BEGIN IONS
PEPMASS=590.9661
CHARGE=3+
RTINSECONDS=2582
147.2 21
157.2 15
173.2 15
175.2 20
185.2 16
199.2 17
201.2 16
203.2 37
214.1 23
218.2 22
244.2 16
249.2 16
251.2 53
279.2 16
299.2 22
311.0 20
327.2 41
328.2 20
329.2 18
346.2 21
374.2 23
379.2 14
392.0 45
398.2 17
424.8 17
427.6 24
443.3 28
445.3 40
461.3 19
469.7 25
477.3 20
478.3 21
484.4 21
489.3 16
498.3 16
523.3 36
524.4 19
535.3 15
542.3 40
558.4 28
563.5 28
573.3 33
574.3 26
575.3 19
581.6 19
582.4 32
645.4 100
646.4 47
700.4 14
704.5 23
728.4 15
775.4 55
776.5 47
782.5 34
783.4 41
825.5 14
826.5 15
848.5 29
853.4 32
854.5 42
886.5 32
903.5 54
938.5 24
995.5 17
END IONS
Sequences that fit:
1) GIHNTPLDM[+15.9949]MSIVQAK (98%)
Chemical formula: C75H127N21O24S2
Calculated monoisotopic mass: 1769.8804 Da
Backbone bonds with an ion: 10 of 15
Protein's organism: Homo sapiens
Residues the ladder does not order: G1-T5, L7-D8
Explained peaks: y6 at 645.4 | y6 iso1 at 646.4 | y7 at 776.5 | y4 at 445.3 | b5 at 523.3 | b8 at 848.5 | y5 at 558.4 | b13-H2O^2+ at 704.5 | y2 at 218.2 | y1 at 147.2 | y3 at 346.2 | b6^2+ at 311.0 | b9 at 995.5 | b8^2+ at 424.8 | b9^2+ at 498.3 | y2-NH3 at 201.2 | b9-H2O^2+ at 489.3

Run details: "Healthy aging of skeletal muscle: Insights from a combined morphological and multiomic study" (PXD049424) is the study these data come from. Source species: Homo sapiens. Sample details: material: skeletal muscle biopsy; clinical group: healthy (no neuromuscular disorder); extract: whole tissue protein lysate, tryptic digest. The protease here was trypsin. Tandem mass spectra were obtained on Orbitrap Fusion Lumos by means of HCD fragmentation. Low-resolution MS/MS; allow 0.5 m/z on fragment masses.